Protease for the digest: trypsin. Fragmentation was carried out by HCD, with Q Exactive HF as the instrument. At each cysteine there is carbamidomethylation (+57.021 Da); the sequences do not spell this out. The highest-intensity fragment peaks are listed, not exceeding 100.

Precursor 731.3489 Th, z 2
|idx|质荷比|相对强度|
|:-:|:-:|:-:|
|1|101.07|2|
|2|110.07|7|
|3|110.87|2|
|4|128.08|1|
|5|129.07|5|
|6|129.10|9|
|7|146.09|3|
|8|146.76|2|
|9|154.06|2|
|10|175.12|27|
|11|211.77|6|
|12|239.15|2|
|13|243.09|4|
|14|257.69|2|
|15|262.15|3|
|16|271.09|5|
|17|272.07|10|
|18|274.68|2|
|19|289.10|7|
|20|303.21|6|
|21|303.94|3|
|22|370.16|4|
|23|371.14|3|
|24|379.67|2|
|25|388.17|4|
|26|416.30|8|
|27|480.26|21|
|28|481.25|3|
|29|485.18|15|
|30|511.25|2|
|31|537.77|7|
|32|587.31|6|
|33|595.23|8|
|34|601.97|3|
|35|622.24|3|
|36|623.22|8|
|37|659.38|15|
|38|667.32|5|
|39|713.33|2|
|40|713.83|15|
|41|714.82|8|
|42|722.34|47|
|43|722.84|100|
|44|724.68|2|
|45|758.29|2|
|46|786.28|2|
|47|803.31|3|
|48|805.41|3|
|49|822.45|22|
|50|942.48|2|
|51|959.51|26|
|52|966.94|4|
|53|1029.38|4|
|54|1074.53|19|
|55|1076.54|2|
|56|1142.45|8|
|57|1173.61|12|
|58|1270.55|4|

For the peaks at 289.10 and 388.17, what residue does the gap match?
Subtraction gives 99.07, which matches the residue mass of valine (V) (99.07).

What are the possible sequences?
QCVDHYNEIKR 99%

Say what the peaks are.
  101.07 a1
  110.07 imm(H)
  175.12 y1
  271.09 b2-H2O
  272.07 b2-NH3
  289.10 b2
  303.21 y2
  370.16 b3-H2O
  371.14 b3-NH3
  388.17 b3
  416.30 y3
  480.26 y7++
  485.18 b4-H2O
  537.77 y8++
  587.31 y9++
  622.24 b5-H2O
  623.22 b5-NH3
  659.38 y5
  667.32 y10++
  722.34 prec-H2O++
  722.84 prec-NH3++
  786.28 b6-NH3
  803.31 b6
  822.45 y6
  942.48 y7-NH3
  959.51 y7
  1029.38 b8-NH3
  1074.53 y8
  1142.45 b9-NH3
  1173.61 y9
  1270.55 b10-NH3

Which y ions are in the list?
y1, y2, y3, y5, y6, y7, y8, y9 and y10.